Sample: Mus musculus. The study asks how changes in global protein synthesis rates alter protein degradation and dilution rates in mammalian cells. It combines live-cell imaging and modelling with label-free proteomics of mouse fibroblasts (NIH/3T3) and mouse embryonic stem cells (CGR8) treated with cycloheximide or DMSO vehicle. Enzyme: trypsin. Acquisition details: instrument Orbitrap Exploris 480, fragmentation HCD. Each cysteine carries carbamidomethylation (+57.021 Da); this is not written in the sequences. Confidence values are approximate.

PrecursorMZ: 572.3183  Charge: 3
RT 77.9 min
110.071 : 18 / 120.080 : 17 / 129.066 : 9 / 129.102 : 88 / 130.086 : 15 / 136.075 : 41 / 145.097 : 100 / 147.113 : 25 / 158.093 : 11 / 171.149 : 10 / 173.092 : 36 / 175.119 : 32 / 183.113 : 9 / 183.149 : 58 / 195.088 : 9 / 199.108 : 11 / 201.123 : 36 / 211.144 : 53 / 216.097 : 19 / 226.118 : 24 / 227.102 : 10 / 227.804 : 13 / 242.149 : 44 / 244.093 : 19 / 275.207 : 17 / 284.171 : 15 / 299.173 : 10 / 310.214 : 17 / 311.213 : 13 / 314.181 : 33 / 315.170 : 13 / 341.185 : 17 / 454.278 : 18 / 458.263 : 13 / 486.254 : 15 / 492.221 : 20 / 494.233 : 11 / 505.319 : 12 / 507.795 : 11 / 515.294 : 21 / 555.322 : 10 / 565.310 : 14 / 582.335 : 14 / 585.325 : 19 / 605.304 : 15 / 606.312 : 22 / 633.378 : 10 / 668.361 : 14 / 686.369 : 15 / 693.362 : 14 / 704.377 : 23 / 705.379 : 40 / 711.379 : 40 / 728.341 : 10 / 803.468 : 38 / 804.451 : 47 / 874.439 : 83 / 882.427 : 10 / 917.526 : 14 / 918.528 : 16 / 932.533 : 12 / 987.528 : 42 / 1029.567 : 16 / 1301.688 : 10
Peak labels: {"y1-H2O": 129.102, "y1-NH3": 130.086, "y1": 147.113, "a2": 201.123, "y2": 275.207, "a4": 458.263, "b4": 486.254, "y4": 505.319, "y9^2+": 515.294, "b5": 585.325, "y5": 633.378, "b6-H2O": 668.361, "b6": 686.369, "y7": 803.468, "y8": 932.533, "y9": 1029.567}
Best candidate: DLKEVTPEGLQMVKK
Estimated confidence: secure, 99%
Alternatives: -
Elemental formula: C75H131N19O24S
Monoisotopic mass: 1713.9335 Da
Matched intensity: 24%
Cleavages seen: 9 of 14
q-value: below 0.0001
Organism: Mus musculus
Measured neutral mass: 1713.933 Da
Residues whose order the peaks leave open: D1-E4, G9-L10, M12-V13
Probably co-isolated: TANEGGSLLYEQLGHK [z=3] - b2 173.092, y2 284.171, y4 454.278, y5 582.335, y6 711.379, y7 874.439, y8 987.528, y12 1301.688